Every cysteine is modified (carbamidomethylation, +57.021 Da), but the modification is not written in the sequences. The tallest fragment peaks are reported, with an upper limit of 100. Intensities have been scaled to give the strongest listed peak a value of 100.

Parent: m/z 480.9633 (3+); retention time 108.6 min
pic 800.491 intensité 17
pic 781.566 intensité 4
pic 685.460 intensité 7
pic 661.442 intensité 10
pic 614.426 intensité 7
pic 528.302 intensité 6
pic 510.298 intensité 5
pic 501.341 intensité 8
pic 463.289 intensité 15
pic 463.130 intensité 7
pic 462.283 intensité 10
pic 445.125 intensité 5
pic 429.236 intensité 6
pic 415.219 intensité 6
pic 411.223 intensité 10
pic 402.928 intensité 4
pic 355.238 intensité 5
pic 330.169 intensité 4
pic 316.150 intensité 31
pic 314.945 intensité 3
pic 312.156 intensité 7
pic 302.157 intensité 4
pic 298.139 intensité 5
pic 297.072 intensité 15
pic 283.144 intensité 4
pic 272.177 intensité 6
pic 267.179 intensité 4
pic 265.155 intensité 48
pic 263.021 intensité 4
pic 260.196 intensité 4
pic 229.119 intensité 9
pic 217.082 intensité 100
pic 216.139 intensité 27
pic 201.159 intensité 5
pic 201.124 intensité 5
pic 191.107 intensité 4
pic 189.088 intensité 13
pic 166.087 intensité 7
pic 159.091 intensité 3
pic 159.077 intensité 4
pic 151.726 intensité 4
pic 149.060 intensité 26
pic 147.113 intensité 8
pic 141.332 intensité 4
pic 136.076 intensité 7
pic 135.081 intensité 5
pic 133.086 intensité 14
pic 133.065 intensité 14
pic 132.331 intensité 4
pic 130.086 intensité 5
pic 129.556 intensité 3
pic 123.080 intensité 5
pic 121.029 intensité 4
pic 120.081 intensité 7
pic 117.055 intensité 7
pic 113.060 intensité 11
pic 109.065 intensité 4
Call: IDTVVLDALQLLK
Posterior probability: 99%
Next best: none
Chemical formula: C66H117N15O20
Share of listed intensity explained: 19%
Cleavages seen: 10 of 12
Stretches of unproven order: I1-D2, Q10-L11
Fragment matches: y1 +K at 147.113 | y2 +L at 260.196 | y4 +QL at 501.341 | y5 +L at 614.426 | y6 +A at 685.460 | y7 +D at 800.491 | b2 +ID at 229.119 | b3 +T at 330.169 | b4 +V at 429.236 | b5 +V at 528.302 | y1-NH3 at 130.086 | b3-H2O at 312.156 | b4-H2O at 411.223 | b5-H2O at 510.298 | a2 at 201.124

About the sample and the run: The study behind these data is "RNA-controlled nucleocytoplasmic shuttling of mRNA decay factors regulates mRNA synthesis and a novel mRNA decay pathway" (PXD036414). Derived from Saccharomyces cerevisiae. FLAG-tagged Xrn1 interactome affinity purified from yeast, separated by SDS-PAGE, in-gel trypsin digestion, LC-MS/MS on Q Exactive. Sample details: treatment: anti-FLAG pull-down (bait Xrn1-FLAG); extract: SDS-PAGE in-gel tryptic digest. Digested with trypsin. Measured on Q Exactive (HCD).